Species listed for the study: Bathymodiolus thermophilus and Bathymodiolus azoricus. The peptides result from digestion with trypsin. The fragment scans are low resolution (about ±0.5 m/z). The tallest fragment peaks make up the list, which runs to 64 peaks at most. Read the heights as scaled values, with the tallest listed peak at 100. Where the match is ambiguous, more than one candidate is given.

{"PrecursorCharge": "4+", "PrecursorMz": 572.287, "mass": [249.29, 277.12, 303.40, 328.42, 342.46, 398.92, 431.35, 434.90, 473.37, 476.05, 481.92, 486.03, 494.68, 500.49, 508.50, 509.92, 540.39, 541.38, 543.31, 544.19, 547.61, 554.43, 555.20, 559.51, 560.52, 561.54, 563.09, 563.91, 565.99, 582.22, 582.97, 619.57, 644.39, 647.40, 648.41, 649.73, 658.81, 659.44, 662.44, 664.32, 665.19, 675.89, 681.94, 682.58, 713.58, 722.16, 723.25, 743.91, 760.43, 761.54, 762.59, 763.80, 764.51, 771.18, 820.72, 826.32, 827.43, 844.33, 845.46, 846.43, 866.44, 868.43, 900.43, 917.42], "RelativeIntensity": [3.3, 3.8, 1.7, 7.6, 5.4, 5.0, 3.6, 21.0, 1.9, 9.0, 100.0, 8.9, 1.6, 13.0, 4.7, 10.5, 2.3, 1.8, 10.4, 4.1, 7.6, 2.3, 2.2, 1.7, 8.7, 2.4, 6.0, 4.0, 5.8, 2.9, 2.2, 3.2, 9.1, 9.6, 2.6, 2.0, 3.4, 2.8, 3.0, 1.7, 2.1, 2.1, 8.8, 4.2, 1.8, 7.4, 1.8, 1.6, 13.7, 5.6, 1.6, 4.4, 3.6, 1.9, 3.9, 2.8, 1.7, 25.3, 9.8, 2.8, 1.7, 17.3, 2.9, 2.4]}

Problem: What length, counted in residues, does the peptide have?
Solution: Peptide length = 20 residues.

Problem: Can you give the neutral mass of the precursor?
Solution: 2285.119 Da, i.e. (m/z − 1.00728) × 4.

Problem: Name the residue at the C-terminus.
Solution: Arginine, symbol R.

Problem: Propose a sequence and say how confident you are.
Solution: DKIADWDPHTHPIISEQAGR (0.99)

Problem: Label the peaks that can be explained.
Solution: 431.35 (y4); 560.52 (y5); 647.40 (y6); 760.43 (y7); 486.03 (y9²⁺); 554.43 (y10²⁺); 722.16 (y13²⁺); 481.92 (y13³⁺); 644.39 (y17³⁺); 681.94 (y18³⁺); 543.31 (b5); 844.33 (b7); 658.81 (b11²⁺); 509.92 (b13³⁺); 544.19 (b5+i); 561.54 (y5+i); 648.41 (y6+i); 761.54 (y7+i); 845.46 (b7+i)

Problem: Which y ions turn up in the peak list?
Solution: y4, y5, y6, y7, y9, y10, y13, y17 and y18.

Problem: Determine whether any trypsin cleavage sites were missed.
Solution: 1, located after K2.